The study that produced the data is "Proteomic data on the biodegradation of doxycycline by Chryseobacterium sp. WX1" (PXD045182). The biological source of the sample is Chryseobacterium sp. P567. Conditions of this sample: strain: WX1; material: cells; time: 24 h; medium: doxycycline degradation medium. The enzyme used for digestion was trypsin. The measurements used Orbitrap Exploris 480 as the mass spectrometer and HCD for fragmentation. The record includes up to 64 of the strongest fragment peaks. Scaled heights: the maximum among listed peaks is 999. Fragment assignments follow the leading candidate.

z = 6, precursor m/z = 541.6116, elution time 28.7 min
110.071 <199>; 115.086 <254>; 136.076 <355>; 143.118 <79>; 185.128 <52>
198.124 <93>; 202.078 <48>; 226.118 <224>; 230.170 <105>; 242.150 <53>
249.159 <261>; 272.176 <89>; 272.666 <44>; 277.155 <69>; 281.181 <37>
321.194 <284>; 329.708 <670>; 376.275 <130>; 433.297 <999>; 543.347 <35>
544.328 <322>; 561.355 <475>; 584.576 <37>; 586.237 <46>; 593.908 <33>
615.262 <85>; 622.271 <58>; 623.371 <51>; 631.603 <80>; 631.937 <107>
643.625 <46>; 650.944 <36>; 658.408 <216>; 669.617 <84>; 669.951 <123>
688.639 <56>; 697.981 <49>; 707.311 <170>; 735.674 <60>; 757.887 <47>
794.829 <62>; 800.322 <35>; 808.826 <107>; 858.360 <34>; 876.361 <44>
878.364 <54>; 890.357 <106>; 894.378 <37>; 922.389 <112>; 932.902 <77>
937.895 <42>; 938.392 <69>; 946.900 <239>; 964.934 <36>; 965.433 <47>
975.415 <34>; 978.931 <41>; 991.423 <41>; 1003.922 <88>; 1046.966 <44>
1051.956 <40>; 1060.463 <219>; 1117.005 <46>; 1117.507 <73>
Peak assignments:
y1 +K(+229.16) 376.275
y2 +G 433.297
y3 +Q 561.355
y3^2+ 281.181
y4 +P 658.408
y4^2+ 329.708
b2 +IY 277.155
b8 991.423
b16^2+ 878.364
b17^2+ +H 946.900
b17^3+ 631.603
b20^2+ +VAG 1060.463
b20^3+ 707.311
b21^2+ +I 1117.005
y3-H2O 543.347
y3-NH3 544.328
y3-NH3^2+ 272.666
y4-NH3^2+ 321.194
b17-H2O^2+ 937.895
b17-NH3^2+ 938.392
b20-NH3^2+ 1051.956
a2 249.159
internal IA 185.128
internal PQ-CO 198.124
internal PQ 226.118
internal AGI 242.150
imm(H) 110.071
imm(Y) 136.076
whole tag 230.170
b17^3+ 13C 631.937
b21^2+ 13C 1117.507
Peptide candidates:
1. IYGNNHYEGPDAEHGTHVAGIIAGLPQGK(+229.16)	high, 90%
PTMs: a TMT 6/10/11-plex tag on K29 | Formula: C141[13C]4H219N40[15N]O44 | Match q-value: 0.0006 | Neutral mass: 3243.626 Da | Residues whose order the peaks leave open: I1-Y2, G3-E8, G9-T16, V18-G20, I22-L25